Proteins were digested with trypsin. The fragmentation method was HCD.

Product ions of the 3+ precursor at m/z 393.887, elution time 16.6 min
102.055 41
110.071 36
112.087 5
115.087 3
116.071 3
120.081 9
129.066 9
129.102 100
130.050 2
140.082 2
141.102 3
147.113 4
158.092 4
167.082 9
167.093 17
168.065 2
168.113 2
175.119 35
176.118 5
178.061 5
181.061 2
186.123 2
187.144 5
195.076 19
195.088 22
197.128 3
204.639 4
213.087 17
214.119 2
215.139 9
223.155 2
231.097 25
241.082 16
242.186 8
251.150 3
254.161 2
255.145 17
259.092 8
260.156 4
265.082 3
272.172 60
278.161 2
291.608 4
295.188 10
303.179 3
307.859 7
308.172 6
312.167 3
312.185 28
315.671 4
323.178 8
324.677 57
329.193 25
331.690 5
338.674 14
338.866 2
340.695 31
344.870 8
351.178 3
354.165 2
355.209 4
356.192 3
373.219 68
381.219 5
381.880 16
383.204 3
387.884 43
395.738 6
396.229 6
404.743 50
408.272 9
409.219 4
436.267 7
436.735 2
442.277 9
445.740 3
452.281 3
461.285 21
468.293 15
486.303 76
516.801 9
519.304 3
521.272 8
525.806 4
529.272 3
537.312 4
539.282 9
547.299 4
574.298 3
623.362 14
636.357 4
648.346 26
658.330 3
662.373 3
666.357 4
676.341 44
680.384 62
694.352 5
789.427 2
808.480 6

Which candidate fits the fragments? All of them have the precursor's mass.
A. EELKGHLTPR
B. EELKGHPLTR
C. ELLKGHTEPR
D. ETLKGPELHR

It is A, EELKGHLTPR. b and y ions with a match: 14 for A, 12 for B, 3 for C and 3 for D.

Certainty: very strong
Fragment assignments: {"y1+": 175.119, "y2+": 272.172, "y3+": 373.219, "y4+": 486.303, "y5+": 623.362, "y5++": 312.185, "y6+": 680.384, "y6++": 340.695, "y7+": 808.480, "y7++": 404.743, "y8++": 461.285, "y8+++": 307.859, "y9++": 525.806, "b2+": 259.092, "b6+": 694.352, "y1-NH3+": 158.092, "y2-H2O+": 254.161, "y2-NH3+": 255.145, "y3-H2O+": 355.209, "y3-NH3+": 356.192, "y4-H2O+": 468.293, "y5-H2O++": 303.179, "y6-H2O+": 662.373, "y6-H2O++": 331.690, "y7-H2O++": 395.738, "y7-NH3++": 396.229, "y8-H2O++": 452.281, "y9-H2O++": 516.801, "b2-H2O+": 241.082, "b3-H2O+": 354.165, "b5-H2O+": 539.282, "b6-H2O+": 676.341, "b6-H2O++": 338.674, "b7-H2O+": 789.427, "b8-H2O++": 445.740, "a1+": 102.055, "a2+": 231.097, "a6+": 666.357, "prec-H2O+++": 387.884, "int GH-CO": 167.093, "int KG": 186.123, "int LT-CO": 187.144, "int GH": 195.088, "int LT-H2O": 197.128, "int LT": 215.139, "int HL-CO": 223.155, "int LK": 242.186, "int HL": 251.150, "int GHL": 308.172, "int GHLT": 409.219, "int LKGH": 436.267, "imm(H)": 110.071, "imm(R-NH3)": 112.087}